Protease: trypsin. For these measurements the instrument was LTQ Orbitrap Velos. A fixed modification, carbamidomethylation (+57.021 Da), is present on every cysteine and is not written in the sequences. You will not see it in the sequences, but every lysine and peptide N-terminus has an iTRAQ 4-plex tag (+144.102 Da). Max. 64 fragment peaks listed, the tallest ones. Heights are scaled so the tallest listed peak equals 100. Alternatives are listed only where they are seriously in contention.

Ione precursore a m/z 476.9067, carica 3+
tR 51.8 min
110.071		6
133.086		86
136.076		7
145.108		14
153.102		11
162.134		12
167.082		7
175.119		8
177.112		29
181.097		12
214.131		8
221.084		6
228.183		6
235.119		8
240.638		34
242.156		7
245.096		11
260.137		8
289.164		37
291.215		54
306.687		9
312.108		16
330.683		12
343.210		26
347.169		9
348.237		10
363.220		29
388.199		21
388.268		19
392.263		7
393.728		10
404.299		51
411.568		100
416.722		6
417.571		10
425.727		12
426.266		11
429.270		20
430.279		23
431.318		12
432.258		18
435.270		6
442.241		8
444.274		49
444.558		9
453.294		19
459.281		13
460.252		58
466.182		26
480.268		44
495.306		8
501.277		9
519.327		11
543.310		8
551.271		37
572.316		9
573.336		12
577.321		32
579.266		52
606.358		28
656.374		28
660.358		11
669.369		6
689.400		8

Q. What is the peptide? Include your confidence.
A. {"S(ph)PGLPM(ox)SDLK": "99%"}

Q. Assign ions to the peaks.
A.
- whole tag, 145.11
- y1+, 291.22
- b1+, 312.11
- y6-CH4SO++, 393.73
- y2+, 404.30
- y6-H2O++, 416.72
- y6++, 425.73
- b3+, 466.18
- y3+, 519.33
- a4+, 551.27
- b4+, 579.27
- y4+, 606.36
- y5-CH4SO+, 689.40

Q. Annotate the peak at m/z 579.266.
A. m/z 579.266 is assigned as b4+, that is, the first 4 residues (SPGL), charge 1+.

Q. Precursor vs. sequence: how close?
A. Calculated m/z: 476.9064; error: +0.5 ppm.

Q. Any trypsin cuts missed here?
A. Missed cleavages: none.

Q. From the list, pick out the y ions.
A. y1, y2, y3, y4 and y6.